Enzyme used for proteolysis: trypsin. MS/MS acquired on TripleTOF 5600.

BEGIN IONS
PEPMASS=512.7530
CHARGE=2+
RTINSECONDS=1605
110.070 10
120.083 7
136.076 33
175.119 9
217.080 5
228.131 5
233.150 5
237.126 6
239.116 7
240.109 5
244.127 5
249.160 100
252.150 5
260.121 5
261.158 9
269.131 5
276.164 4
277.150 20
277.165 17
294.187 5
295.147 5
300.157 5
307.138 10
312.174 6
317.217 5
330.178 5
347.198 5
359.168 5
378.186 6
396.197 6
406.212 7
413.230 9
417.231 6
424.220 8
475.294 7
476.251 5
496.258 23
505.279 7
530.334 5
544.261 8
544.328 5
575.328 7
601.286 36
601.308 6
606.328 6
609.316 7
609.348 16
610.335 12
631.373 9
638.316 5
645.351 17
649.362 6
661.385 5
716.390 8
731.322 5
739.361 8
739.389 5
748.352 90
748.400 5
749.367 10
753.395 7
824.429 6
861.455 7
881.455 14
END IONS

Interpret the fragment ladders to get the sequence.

A precursor at m/z 512.7530 with charge 2+ means a neutral mass of 1023.491 Da.

y series, read from the C-terminus, starting from water plus a proton (19.018):
y1 175.119: +156.101 = R
y2 312.174: +137.055 = H
y3 413.230: +101.056 = T
y4 544.261: +131.031 = M
y5 601.286: +57.025 = G
y6 748.352: +147.066 = F
y7 861.455: +113.103 = L/I
End of the y ladder to MH+: 163.04 = Y

b series (read from the N-terminus; start 1.007, a proton):
b2 277.150: +276.143 = maybe L/I + Y; order not shown
b3 424.220: +147.070 = F

YIFGMTHR is the matched peptide, and its calculated mass is 1023.496 Da. Telling L from I takes more than these masses.

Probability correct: 99%
Labelled peaks: imm. H at 110.070, imm. F at 120.083, imm. Y at 136.076, y1 at 175.119, a2 at 249.160, internal IF at 261.158, b2 at 277.150, y2-NH3 at 295.147, y2 at 312.174, y3-NH3 at 396.197, b3-H2O at 406.212, y3 at 413.230, b3 at 424.220, y4 at 544.261, y5 at 601.286, y6-NH3 at 731.322, y6 at 748.352, y7 at 861.455